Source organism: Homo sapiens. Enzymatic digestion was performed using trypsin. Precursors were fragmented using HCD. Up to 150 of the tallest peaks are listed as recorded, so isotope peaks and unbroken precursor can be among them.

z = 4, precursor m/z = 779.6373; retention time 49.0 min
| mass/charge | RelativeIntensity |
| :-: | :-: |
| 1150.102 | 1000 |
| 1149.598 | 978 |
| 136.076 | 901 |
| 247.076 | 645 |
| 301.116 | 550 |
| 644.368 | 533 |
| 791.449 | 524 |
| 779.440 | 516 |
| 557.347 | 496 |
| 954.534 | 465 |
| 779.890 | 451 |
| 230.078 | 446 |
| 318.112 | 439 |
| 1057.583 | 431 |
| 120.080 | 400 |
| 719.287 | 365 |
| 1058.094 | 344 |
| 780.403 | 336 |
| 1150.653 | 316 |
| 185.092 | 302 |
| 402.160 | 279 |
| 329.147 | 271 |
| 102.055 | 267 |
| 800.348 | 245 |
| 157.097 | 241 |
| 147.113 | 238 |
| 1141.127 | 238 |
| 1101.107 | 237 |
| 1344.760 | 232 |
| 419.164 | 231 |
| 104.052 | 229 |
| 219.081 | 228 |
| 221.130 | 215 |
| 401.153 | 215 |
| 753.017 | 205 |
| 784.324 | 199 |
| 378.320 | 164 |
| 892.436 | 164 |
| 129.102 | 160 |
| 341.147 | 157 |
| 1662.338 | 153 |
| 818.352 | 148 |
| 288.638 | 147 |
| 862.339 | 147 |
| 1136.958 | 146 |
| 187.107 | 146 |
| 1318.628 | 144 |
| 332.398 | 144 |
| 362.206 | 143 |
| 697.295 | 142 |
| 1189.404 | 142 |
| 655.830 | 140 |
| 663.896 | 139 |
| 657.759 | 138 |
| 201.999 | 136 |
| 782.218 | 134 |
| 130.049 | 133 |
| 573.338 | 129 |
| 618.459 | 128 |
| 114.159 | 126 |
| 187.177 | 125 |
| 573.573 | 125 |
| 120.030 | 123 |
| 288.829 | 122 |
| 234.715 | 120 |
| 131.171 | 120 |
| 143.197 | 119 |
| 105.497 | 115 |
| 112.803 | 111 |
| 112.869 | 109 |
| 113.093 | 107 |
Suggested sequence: MDATANDVPSPYEVRGFPTIYFSPANKK (prob. 0.90)
PTMs: none; Precursor error: +2.6 ppm; Source protein: Protein disulfide-isomerase A3 (PDIA3, P30101); Protein positions: 434-461; Protein's organism: Homo sapiens; Precursor neutral mass: 3114.520 Da; Stretches of unproven order: M1-D2, A5-V8, P9-Y21, P24-K27
Identified fragments: 147.11: y1, 557.35: y5, 644.37: y6, 791.45: y7, 1149.60: y20 2+, 247.08: b2, 318.11: b3, 419.16: b4, 818.35: b8, 129.10: y1-H2O, 1150.65: y10-H2O, 401.15: b4-H2O, 219.08: a2, 301.12: internal AND, 329.15: internal NDV, 102.06: E immonium, 104.05: M immonium, 120.08: F immonium, 136.08: Y immonium, 1150.10: y20 2+ isotope